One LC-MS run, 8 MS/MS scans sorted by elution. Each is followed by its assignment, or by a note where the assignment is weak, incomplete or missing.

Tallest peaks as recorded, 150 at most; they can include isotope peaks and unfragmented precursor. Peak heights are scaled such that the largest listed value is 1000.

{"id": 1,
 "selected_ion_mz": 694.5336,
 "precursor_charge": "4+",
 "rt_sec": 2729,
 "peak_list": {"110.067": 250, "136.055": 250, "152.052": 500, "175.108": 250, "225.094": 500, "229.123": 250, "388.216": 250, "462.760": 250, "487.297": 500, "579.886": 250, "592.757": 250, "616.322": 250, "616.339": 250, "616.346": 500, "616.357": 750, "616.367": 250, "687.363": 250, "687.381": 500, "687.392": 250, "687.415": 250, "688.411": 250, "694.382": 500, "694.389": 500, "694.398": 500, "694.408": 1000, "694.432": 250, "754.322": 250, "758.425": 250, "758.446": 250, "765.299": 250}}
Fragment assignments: 487.297 y5, 616.339 y6 +E, 687.381 y7 +A, 758.425 y8 +A, 225.094 b2 +HS, 765.299 b15-H3PO4++
Proposed sequence: HSGT(ph)GQAGM(ox)HSYDSDNEM(ox)AAEVAAAR
Match probability: 15%
Other possibilities: HSGTGQAGM(ox)HS(ph)YDSDNEM(ox)AAEVAAAR, 15%; HSGTGQAGM(ox)HSYDS(ph)DNEM(ox)AAEVAAAR, 10%; HSGTGQAGM(ox)HSY(ph)DSDNEM(ox)AAEVAAAR, 10%
The fragments leave the site open.

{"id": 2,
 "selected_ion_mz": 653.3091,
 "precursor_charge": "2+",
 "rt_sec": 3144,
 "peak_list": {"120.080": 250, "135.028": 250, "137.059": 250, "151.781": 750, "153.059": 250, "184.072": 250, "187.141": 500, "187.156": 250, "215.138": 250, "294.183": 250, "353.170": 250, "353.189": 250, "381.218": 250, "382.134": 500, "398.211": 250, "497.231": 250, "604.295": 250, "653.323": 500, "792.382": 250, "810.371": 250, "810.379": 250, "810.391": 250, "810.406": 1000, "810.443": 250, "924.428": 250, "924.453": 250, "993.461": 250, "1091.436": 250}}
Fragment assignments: 294.183 y2 +FK, 381.218 y3 +S, 810.406 y8, 924.453 y9 +N, 1091.436 y10 +S(ph), 215.138 b2 +TL, 382.134 b3 +S(ph), 792.382 y8-H2O, 993.461 y10-H3PO4, 497.231 y10-H3PO4++, 398.211 b4-H3PO4, 187.141 a2, 604.295 parent-H3PO4++, 120.080 Imm-F
Proposed sequence: TLS(ph)NPTGSSSFK
Match probability: 90%
Explained intensity: 53%; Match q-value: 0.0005; Species: Chlamydomonas reinhardtii

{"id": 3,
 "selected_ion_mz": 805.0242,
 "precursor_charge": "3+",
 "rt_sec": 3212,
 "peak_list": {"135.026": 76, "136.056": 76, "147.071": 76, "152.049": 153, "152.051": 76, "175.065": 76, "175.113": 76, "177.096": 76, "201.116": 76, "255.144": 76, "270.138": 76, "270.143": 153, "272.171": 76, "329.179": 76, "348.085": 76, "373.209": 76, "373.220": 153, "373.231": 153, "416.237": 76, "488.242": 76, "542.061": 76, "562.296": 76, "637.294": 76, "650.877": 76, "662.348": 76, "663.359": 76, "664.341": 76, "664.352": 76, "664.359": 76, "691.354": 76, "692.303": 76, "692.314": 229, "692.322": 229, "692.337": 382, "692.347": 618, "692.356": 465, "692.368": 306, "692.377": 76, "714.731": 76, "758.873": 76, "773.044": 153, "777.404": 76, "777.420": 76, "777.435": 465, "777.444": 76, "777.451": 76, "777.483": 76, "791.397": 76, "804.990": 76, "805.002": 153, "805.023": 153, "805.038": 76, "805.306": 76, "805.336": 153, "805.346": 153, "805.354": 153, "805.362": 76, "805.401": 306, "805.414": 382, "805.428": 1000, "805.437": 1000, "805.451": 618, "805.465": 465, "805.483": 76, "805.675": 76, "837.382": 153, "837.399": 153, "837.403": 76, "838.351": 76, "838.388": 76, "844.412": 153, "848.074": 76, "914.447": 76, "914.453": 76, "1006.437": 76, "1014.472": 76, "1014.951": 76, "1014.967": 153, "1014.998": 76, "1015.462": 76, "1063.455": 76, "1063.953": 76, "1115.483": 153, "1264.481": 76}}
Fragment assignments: 272.171 y2 +PR, 373.220 y3 +T, 488.242 y4 +D, 837.382 y7 +GYE, 1115.483 y9 +YD, 1063.455 y17++, 255.144 y2-NH3, 1264.481 y10-H2O, 791.397 y13-H3PO4++, 1014.472 y17-H3PO4++, 270.143 b3-H2O, 1014.967 y17-H3PO4++ 13C, 1015.462 y17-H3PO4++ 13C2, 1063.953 y17++ 13C
Proposed sequence: SSISDDELRKS(ph)YDGYEDTPR
Match probability: 70%
Other possibilities: SSIS(ph)DDELRKSYDGYEDTPR, 10%; SSISDDELRKSY(ph)DGYEDTPR, 5%
The fragments leave the site open.
Species: Chlamydomonas reinhardtii

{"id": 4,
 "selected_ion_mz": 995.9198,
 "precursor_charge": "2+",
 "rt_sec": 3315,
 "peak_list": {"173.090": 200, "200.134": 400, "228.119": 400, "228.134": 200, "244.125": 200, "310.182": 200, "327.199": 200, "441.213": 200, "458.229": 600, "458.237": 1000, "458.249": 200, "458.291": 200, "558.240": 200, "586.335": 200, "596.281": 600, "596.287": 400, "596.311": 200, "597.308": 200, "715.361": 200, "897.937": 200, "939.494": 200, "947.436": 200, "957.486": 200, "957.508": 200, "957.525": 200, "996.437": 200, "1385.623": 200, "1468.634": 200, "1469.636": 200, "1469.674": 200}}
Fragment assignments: 458.237 y4, 586.335 y5 +K, 715.361 y6 +E, 957.508 y8 +LE, 228.134 b2 +NL, 327.199 b3 +V, 441.213 y4-NH3, 939.494 y8-H2O, 1385.623 y12-H3PO4, 310.182 b3-NH3
Proposed sequence: NLVT(ph)DS(ph)EDLEEKPGER
Match probability: 90%
Explained intensity: 34%; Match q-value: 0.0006; Species: Chlamydomonas reinhardtii

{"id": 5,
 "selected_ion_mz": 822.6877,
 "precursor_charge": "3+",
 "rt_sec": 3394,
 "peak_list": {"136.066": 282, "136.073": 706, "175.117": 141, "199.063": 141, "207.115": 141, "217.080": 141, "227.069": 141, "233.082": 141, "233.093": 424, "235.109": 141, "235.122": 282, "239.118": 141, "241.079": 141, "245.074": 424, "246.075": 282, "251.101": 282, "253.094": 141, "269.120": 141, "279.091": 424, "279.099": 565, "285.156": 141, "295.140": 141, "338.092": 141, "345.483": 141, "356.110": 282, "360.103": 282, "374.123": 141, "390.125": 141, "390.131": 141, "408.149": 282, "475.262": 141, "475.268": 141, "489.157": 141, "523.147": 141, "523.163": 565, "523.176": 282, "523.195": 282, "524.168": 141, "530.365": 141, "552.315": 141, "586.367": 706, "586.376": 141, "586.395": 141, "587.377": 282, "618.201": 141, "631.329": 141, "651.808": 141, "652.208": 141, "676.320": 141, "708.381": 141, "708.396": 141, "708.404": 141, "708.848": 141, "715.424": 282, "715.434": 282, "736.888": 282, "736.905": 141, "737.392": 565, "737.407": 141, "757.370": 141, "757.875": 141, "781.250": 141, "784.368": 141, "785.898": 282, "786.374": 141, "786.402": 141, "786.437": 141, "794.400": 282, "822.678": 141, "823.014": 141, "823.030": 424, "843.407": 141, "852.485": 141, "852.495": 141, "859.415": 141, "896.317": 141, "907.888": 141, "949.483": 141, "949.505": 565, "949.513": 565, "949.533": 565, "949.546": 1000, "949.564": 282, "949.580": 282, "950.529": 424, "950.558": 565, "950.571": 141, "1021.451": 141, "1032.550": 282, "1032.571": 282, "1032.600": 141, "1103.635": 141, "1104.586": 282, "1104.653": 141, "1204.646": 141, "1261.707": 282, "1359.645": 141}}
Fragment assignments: 175.117 y1 +R, 586.367 y5, 715.424 y6 +E, 852.485 y7 +H, 949.513 y8 +P, 475.262 y8++, 651.808 y11++ +TAT(ph), 1359.645 y12 +G, 708.848 y13++ +G, 757.370 y14++ +P, 279.099 b2 +YD, 523.163 b4 +ED, 652.208 b5 +E, 781.250 b6 +E, 1032.550 y9-H3PO4, 1204.646 y11-H3PO4, 631.329 y12-H3PO4++, 708.381 y14-H3PO4++, 736.888 y15-H3PO4++, 794.400 y16-H3PO4++, 390.131 b3-H2O, 251.101 a2, 822.678 parent+++, 360.103 DED internal, 136.073 Imm-Y, 524.168 b4 13C, 757.875 y14++ 13C, 823.014 parent+++ 13C
Proposed sequence: YDEDEEDGPGGTAT(ph)PHEGLQLR
Match probability: 90%
Other possibilities: YDEDEEDGPGGT(ph)ATPHEGLQLR, 5%
The fragments leave the site open.
Explained intensity: 31%; Species: Chlamydomonas reinhardtii

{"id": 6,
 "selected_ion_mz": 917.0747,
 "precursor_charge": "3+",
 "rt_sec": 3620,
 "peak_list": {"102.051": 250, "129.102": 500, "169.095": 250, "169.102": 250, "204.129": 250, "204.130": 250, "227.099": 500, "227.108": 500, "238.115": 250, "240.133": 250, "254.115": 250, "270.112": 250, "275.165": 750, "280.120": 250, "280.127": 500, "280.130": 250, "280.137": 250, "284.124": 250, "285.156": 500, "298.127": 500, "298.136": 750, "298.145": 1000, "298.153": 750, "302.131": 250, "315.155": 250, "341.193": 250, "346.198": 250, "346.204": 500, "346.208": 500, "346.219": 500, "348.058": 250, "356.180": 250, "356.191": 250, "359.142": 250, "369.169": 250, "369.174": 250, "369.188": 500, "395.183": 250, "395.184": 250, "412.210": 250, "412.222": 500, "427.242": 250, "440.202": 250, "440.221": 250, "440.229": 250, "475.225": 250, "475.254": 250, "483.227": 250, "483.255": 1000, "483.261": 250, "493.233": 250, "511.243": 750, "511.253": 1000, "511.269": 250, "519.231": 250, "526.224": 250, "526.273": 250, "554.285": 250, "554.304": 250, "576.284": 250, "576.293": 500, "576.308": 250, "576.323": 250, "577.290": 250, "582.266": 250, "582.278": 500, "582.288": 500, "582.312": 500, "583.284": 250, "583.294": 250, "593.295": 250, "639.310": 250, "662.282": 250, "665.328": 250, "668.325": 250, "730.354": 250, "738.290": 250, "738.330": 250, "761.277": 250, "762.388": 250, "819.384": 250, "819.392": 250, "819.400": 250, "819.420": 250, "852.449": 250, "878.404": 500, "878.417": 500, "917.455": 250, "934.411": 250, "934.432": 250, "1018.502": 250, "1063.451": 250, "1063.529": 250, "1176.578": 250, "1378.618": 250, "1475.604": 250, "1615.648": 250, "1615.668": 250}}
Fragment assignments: 204.130 y2 +GK, 346.208 y4 +AA, 475.254 y5 +E, 576.293 y6 +T, 762.388 y7 +W, 819.400 y8 +G, 934.432 y9 +D, 1063.451 y10 +E, 1475.604 y14, 738.330 y14++, 169.095 b2 +AP, 298.136 b3 +E, 369.174 b4 +A, 440.221 b5 +A, 511.253 b6 +A, 582.288 b7 +A, 129.102 y1-H2O, 280.137 y6-NH3++, 1615.668 y16-H2O, 280.130 b3-H2O, 493.233 b6-H2O, 1018.502 b13-H3PO4, 1176.578 b15-H3PO4, 412.222 a5, 483.255 a6, 240.133 AAP internal, 284.124 PGE internal, 285.156 AAAA internal, 583.294 b7 13C
Proposed sequence: APEAAAAPT(ph)AGGAASPGEEEDGWTEAAGK
Match probability: 50%
Other possibilities: APEAAAAPTAGGAAS(ph)PGEEEDGWTEAAGK, 45%
The fragments leave the site open.
Species: Chlamydomonas reinhardtii

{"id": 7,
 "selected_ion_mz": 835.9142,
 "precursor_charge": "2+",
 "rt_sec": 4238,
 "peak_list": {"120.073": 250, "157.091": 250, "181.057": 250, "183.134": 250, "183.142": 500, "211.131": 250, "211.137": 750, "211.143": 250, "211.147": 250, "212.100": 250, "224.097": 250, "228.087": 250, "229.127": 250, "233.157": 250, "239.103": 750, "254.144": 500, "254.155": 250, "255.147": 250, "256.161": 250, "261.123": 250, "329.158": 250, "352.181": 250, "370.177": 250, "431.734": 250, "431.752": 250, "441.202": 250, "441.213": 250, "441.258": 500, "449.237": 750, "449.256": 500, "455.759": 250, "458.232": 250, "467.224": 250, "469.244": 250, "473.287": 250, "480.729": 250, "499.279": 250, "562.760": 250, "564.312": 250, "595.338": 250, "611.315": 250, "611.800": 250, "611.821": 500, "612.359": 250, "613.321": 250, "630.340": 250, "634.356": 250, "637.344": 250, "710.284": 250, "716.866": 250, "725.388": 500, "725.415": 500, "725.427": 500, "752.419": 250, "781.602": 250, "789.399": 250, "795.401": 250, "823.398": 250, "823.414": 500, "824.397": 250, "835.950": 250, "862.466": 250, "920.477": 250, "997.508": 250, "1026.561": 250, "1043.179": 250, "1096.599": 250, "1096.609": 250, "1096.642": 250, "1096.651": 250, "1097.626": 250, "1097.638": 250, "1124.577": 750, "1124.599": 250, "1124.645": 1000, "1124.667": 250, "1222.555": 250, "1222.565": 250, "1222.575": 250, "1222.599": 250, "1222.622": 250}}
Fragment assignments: 239.103 y2 +YG, 352.181 y3 +L, 449.237 y4 +P, 710.284 b6, 1222.565 b10, 716.866 b12++ +PL, 725.388 b7-H3PO4, 862.466 b8-H3PO4, 431.734 b8-H3PO4++, 1124.577 b10-H3PO4, 611.315 b11-H3PO4++
Proposed sequence: RVGS(ph)TEIHYVPLYG
Match probability: 65%
Other possibilities: RVGST(ph)EIHYVPLYG, 25%
The fragments leave the site open.
Species: Chlamydomonas reinhardtii

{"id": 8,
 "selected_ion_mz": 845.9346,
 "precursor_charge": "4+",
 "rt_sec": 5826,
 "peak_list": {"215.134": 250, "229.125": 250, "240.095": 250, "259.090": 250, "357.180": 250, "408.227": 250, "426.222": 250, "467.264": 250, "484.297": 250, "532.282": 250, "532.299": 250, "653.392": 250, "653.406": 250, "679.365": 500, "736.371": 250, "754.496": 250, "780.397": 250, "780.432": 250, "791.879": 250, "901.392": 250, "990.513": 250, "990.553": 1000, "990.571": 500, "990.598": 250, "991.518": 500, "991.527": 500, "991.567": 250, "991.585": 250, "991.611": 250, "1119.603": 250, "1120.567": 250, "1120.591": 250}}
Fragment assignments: 532.282 y5, 679.365 y6 +F, 780.397 y7 +T, 990.553 y9 +PL, 653.392 b6, 229.125 y2-NH3
Proposed sequence: KPQTVVVT(ph)EVEEMEVEQIIEPLTFQSAAR
Match probability: 50%
Other possibilities: KPQT(ph)VVVTEVEEMEVEQIIEPLTFQSAAR, 10%
The fragments leave the site open.

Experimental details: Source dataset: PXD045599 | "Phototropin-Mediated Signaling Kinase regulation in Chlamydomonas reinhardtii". The sample was taken from Chlamydomonas reinhardtii. The peptides come from proteins digested with trypsin. The spectra were recorded on TripleTOF 5600.